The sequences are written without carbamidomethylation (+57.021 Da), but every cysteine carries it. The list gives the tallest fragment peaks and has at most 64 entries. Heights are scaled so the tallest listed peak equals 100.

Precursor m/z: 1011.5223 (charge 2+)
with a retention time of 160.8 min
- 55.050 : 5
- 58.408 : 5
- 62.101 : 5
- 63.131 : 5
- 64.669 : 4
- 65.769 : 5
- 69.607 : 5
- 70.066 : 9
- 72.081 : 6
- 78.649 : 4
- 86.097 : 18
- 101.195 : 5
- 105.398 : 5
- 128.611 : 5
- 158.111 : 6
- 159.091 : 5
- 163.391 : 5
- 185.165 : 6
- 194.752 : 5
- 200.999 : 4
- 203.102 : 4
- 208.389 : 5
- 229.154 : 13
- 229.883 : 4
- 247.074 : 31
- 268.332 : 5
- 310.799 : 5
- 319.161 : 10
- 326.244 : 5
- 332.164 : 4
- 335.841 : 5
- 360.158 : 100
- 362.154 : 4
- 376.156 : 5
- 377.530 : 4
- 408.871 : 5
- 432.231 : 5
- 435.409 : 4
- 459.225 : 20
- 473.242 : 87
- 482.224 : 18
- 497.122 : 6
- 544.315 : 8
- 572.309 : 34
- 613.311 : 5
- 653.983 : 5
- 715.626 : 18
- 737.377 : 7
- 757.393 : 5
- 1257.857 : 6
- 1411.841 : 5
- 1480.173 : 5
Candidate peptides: none found
Precursor neutral mass: 2021.030 Da

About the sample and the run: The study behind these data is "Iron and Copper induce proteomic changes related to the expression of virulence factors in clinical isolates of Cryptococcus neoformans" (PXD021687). Sampled organism(s): Cryptococcus neoformans VNI. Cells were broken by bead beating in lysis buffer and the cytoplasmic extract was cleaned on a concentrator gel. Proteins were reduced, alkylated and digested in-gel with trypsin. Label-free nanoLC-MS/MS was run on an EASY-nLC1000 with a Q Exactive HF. Enzyme: trypsin. Instrument | Q Exactive HF.